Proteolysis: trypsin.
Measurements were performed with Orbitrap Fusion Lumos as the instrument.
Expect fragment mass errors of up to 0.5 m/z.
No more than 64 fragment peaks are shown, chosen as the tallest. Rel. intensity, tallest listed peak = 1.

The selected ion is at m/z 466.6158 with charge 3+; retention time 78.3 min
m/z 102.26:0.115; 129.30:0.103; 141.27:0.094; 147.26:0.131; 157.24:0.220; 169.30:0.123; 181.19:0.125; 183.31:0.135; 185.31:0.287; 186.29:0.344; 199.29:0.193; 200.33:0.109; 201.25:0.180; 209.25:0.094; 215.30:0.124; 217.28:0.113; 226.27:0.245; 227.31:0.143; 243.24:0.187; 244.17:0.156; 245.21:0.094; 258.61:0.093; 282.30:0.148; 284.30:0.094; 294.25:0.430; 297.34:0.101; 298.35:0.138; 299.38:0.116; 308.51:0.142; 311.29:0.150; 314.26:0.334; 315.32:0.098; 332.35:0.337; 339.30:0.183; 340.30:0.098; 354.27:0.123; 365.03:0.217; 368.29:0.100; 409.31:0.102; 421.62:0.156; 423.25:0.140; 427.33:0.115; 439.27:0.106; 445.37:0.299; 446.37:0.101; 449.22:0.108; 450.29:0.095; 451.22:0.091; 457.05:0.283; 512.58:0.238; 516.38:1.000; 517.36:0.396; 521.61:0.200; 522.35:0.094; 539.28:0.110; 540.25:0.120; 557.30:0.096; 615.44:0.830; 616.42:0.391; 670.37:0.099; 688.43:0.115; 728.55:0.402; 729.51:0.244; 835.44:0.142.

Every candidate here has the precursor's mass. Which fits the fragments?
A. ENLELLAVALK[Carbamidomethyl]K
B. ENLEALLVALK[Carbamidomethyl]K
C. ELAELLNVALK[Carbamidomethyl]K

Choose B, ENLEALLVALK[Carbamidomethyl]K. Matching the b and y ions to the spectrum gives 10 for A, 15 for B and 12 for C.

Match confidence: strong, 90%
Interpreted peaks:
y1: 147.26
y2: 332.35
y3: 445.37
y4: 516.38
y5: 615.44
y6: 728.55
y6^2: 365.03
y7^2: 421.62
y8^2: 457.05
y9^2: 521.61
b5: 557.30
b6: 670.37
y2-18: 314.26
y3-18: 427.33
b5-18: 539.28
b5-17: 540.25
y3 isotope: 446.37
y4 isotope: 517.36
y5 isotope: 616.42
y6 isotope: 729.51